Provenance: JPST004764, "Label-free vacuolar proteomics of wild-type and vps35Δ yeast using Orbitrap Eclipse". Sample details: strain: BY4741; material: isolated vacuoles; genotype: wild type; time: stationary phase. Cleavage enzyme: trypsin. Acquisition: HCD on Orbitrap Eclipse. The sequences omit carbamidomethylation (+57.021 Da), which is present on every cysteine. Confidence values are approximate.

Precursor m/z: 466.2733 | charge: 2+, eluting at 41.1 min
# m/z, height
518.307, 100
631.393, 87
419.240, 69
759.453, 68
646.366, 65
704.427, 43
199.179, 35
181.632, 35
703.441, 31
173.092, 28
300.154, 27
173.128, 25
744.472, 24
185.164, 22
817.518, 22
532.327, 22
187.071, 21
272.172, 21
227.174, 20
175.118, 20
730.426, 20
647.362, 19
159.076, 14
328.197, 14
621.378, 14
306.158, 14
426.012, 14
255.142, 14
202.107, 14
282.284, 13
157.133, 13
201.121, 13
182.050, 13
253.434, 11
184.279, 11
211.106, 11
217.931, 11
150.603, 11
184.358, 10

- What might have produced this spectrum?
  #1 TALNLLMR (prob. 99%)

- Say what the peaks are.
  - 173.092: b2
- 175.118: y1
- 306.158: y2
- 419.240: y3
- 532.327: y4
- 646.366: y5
- 759.453: y6